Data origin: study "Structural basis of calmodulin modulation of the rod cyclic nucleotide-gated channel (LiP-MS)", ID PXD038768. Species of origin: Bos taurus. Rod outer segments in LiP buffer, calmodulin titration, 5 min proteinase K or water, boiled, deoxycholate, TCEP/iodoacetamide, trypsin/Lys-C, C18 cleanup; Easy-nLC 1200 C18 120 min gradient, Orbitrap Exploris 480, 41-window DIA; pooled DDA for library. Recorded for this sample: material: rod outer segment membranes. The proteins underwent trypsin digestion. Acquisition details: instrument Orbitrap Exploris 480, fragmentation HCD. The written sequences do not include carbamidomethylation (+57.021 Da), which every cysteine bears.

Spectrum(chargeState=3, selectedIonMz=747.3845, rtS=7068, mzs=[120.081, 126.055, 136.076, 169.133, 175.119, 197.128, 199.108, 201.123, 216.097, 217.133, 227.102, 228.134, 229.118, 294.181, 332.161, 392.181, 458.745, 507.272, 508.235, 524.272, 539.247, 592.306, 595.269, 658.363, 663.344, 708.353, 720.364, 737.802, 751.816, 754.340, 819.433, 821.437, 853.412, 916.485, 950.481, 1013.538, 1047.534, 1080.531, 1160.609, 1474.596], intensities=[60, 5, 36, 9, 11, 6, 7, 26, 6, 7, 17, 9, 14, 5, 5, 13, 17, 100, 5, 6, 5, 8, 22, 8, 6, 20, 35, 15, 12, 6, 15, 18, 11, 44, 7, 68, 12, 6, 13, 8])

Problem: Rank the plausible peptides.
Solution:
1. DLYFSQVQVFPPVGASGATTR (confidence 99%)

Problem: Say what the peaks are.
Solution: 507.272 y11²⁺ | 1013.538 y11 | 120.081 imm. F | 916.485 y10 | 136.076 imm. Y | 720.364 y8 | 201.123 a2 | 458.745 y10²⁺ | 819.433 y9 | 229.118 b2 | 392.181 b3 | 1160.609 y12 | 853.412 b7 | 175.119 y1 | 228.134 internal-QV | 169.133 internal-PV-CO | 592.306 y6 | 754.340 b6 | 1080.531 b9 | 663.344 y7 | 216.097 internal-SQ | 197.128 internal-PV | 294.181 internal-PPV | 539.247 b4

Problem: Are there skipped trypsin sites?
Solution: No.

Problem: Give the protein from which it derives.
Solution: S-arrestin (SAG, P08168), residues 82 to 102.

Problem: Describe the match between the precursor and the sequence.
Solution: Theory gives m/z 747.3831; the error is then +1.9 ppm.

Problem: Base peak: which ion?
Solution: The ion at m/z 507.272 is y11²⁺, corresponding to the last 11 residues (PPVGASGATTR), charge 2+.